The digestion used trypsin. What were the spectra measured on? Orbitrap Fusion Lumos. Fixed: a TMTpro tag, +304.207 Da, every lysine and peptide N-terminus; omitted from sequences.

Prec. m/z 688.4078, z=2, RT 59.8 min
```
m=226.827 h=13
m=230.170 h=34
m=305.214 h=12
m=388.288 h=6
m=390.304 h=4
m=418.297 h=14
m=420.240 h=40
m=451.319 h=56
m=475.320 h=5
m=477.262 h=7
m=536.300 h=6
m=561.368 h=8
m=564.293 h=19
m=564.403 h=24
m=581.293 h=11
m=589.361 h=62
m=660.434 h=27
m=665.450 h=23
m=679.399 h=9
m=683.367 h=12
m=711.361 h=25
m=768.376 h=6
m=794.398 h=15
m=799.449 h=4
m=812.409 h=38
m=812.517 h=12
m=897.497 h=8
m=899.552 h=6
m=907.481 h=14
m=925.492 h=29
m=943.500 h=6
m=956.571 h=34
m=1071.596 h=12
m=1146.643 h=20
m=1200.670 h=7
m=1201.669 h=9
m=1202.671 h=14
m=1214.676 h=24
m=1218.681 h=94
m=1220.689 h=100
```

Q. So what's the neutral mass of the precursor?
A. Take the m/z, subtract 1.00728, multiply what remains by 2, and you get 1374.801 Da.

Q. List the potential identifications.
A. DGSFTIK
Confidence in the match: 85%
Other possibilities: DGSFTLK [10%]
These differ only by I and L, which have the same mass.

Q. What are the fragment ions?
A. 451.32: y(1) | 420.24: b(1) | 812.41: b(5) | 956.57: y(6) | 925.49: b(6) | 711.36: b(4) | 564.40: y(2) | 665.45: y(3) | 564.29: b(3) | 794.40: b(5)-H2O | 907.48: b(6)-H2O | 305.21: tag ion | 812.52: y(4) | 683.37: a(4) | 679.40: precursor-H2O++ | 897.50: a(6) | 477.26: b(2) | 899.55: y(5) | 536.30: a(3)

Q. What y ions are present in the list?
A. y1, y2, y3, y4, y5 and y6.